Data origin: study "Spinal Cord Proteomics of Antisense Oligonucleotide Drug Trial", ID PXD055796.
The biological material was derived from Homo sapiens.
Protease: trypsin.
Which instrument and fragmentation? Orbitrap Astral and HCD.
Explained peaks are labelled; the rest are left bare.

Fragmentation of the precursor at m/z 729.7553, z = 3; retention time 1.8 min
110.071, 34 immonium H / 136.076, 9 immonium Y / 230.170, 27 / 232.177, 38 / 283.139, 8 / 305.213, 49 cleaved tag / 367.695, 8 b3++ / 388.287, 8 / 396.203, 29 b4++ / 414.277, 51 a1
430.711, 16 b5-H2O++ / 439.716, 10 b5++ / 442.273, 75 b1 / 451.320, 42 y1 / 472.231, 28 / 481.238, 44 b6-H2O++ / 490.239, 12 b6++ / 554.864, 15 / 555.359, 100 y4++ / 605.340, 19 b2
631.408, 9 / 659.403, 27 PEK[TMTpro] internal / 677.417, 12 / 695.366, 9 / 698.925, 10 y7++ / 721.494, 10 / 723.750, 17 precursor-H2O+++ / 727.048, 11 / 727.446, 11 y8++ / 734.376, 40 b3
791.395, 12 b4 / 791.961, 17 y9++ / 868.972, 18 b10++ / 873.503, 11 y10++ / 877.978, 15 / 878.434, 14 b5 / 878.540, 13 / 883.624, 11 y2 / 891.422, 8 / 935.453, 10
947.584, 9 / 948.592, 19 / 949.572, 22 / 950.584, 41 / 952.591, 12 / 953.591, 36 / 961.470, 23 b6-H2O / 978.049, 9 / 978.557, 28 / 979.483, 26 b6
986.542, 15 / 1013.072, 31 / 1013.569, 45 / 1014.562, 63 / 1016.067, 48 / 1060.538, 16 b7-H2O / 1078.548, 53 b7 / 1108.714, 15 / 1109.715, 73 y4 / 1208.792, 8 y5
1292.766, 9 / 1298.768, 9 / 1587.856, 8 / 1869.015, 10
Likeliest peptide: [TMTpro]-HYEGSTVPEK[TMTpro]K[TMTpro]
Assignment confidence: 0.99
Other contenders: nothing close
Explained intensity: 58%; Bond coverage: 9 of 10; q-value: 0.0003; From protein: Haptoglobin (HP, P00738); Residues the ladder does not order: P8-E9